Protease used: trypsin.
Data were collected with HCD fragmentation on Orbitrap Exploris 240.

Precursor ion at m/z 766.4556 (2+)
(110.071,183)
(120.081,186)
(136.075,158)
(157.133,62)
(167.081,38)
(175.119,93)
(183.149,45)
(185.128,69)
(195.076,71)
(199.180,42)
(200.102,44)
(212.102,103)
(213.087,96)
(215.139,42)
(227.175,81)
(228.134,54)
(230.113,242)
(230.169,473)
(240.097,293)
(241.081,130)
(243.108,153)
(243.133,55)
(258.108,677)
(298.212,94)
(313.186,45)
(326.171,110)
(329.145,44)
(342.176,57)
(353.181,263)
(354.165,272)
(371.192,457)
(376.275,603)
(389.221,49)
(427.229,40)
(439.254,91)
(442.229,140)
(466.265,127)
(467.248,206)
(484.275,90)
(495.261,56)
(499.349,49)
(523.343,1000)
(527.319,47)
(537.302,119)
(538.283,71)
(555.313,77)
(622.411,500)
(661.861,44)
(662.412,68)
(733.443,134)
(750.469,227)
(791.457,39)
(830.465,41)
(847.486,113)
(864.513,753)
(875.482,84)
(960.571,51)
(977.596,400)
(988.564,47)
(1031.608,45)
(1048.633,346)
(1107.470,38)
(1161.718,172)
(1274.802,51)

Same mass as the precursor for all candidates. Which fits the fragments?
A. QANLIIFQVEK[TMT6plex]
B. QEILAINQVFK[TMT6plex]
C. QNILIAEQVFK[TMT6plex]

B fits best.

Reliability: near certain, 99%
Ion assignments: y1 (376.275), y2 (523.343), y3 (622.411), y4 (750.469), y5 (864.513), y6 (977.596), y7 (1048.633), y8 (1161.718), y9 (1274.802), b2 (258.108), b3 (371.192), b4 (484.275), b5 (555.313), y4-17 (733.443), y5-17 (847.486), y6-17 (960.571), y7-17 (1031.608), b2-18 (240.097), b2-17 (241.081), b3-18 (353.181), b3-17 (354.165), b4-18 (466.265), b4-17 (467.248), b5-18 (537.302), b5-17 (538.283), a2 (230.113), a5 (527.319), int(LA-28) (157.133), int(LA) (185.128), int(IL-28) (199.180), int(EI-28) (215.139), int(IL) (227.175), int(IN) (228.134), int(NQ) (243.108), int(EI) (243.133), int(ILA) (298.212), int(NQV) (342.176), int(AINQ) (427.229), Imm-F (120.081), cleaved tag (230.169)